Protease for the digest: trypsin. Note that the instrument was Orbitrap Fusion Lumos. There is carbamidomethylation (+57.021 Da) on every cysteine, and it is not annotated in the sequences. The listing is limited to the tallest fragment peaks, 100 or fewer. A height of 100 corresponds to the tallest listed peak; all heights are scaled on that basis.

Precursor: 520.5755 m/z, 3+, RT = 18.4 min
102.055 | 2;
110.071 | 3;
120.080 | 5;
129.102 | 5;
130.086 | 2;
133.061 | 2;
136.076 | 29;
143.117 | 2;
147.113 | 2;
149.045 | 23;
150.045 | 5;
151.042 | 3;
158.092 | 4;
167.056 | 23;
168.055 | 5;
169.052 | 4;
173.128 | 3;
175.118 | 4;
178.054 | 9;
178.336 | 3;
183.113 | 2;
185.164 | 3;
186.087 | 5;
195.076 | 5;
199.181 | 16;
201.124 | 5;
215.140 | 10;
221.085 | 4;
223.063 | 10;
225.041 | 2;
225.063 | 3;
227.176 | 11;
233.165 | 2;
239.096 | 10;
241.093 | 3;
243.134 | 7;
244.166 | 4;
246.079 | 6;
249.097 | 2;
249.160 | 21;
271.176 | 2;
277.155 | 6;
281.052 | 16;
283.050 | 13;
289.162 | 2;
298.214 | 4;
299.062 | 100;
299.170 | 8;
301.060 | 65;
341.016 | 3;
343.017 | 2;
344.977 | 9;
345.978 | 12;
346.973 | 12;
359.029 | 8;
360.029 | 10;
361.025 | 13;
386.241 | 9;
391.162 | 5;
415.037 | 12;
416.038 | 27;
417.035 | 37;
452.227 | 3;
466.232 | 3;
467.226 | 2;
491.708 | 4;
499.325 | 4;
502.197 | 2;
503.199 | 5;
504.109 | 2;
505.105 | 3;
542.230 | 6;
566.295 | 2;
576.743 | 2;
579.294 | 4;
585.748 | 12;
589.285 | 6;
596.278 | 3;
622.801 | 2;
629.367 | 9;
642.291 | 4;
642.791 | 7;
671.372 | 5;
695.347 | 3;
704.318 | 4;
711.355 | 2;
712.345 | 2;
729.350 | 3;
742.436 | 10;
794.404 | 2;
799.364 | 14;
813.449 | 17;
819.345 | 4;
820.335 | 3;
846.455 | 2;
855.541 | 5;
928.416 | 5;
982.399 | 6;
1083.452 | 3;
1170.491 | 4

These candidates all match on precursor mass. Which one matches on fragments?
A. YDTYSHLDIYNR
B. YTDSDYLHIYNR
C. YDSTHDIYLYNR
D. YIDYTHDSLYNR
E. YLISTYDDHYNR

Option E. Tally of matched b and y ions: 3 for A, 3 for B, 3 for C, 5 for D and 14 for E.

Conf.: 99%
Explained peaks: 136.076 immonium Y, 249.160 a2, 585.748 y9^2, 589.285 y4, 277.155 b2, 982.399 y7, 542.230 y8^2, 819.345 y6, 1170.491 y9, 158.092 y1-17, 704.318 y5, 175.118 y1, 642.291 y10^2, 491.708 y7^2, 1083.452 y8, 452.227 y3, 110.071 immonium H, 576.743 y9-18^2, 289.162 y2